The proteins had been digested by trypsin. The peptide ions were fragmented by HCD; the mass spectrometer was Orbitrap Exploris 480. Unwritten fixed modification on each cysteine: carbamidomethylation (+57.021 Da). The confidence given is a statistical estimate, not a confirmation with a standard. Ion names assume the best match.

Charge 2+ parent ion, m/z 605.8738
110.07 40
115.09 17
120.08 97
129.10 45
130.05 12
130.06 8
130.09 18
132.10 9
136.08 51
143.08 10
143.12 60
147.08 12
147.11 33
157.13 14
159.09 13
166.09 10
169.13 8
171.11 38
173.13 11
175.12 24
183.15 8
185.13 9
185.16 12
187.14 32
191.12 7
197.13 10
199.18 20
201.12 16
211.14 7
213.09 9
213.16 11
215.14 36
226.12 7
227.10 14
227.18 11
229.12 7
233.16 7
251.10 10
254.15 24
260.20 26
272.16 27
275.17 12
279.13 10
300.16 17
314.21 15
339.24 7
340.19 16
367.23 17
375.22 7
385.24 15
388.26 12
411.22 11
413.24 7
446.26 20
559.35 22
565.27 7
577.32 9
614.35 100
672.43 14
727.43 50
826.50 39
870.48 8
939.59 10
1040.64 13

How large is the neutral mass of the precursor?
Mass (neutral) 1209.733 Da, computed as (m/z − 1.00728) × 2.

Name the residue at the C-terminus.
Residue: lysine (K).

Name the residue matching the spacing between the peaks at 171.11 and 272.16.
Subtraction gives 101.05, which matches the residue mass of threonine (T) (101.05).

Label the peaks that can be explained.
147.11 y1, 275.17 y3, 388.26 y4, 614.35 y6, 727.43 y7, 826.50 y8, 939.59 y9, 1040.64 y10, 171.11 b2, 272.16 b3, 385.24 b4, 129.10 y1-H2O, 130.09 y1-NH3, 254.15 b3-H2O, 367.23 b4-H2O, 143.12 a2, 314.21 VTL internal, 340.19 IPE internal, 411.22 PELA internal

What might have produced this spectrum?
AVTLVIPELAGK [0.99]